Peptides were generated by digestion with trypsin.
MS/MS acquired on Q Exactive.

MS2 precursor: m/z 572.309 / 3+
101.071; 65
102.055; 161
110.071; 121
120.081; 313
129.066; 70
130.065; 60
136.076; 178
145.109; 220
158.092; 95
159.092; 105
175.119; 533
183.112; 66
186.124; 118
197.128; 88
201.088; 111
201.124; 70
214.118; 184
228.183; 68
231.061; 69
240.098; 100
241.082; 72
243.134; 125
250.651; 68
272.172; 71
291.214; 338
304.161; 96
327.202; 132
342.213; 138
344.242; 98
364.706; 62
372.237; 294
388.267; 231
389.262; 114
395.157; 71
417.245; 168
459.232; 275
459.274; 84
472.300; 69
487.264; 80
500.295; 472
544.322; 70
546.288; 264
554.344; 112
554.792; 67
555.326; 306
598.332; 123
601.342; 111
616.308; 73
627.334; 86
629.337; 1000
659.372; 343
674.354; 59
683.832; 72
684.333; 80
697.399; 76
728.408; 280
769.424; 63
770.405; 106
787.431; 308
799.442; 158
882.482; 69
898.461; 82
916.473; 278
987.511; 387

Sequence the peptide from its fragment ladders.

A precursor at m/z 572.309 with charge 3+ means a neutral mass of 1713.905 Da.

y series | from C-terminus | start H2O + H+ (19.018):
y1 175.119: +156.101 = R
y2 304.161: +129.042 = E
y3 417.245: +113.084 = L/I
y4 546.288: +129.043 = E
y5 659.372: +113.084 = L/I
y6 787.431: +128.059 = Q
y7 916.473: +129.042 = E
y8 987.511: +71.038 = A
What remains between the final y ion and the whole peptide (MH+)? 727.40 = a gap, not read here

b ions, from the N-terminus, starting at a proton (1.007):
b? 372.237: +371.230 = perhaps A + R, or L/I + N, or Q + V, after taking off the terminal +144.10 (order unknown)
b? 500.295: +128.058 = Q
b? 629.337: +129.042 = E
b? 728.408: +99.071 = V
b? 799.442: +71.034 = A

Result: [371.230]QEVAEQLELER, incomplete where a mass is shown. Each L may be isoleucine.

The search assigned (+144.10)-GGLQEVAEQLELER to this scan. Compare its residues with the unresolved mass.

371.230 = (+144.10)-GGL (calculated 371.229)
Its calculated mass is 1713.902 Da, and the precursor gives 1713.905.

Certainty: near certain
Marked peaks: 175.119: y1, 304.161: y2, 417.245: y3, 546.288: y4, 659.372: y5, 787.431: y6, 916.473: y7, 987.511: y8, 372.237: b3, 500.295: b4, 629.337: b5, 728.408: b6, 799.442: b7, 158.092: y1-NH3, 769.424: y6-H2O, 770.405: y6-NH3, 898.461: y7-H2O, 344.242: a3, 472.300: a4, 601.342: a5, 201.088: internal-AE, 243.134: internal-LE, 101.071: immonium Q, 102.055: immonium E, 145.109: tag ion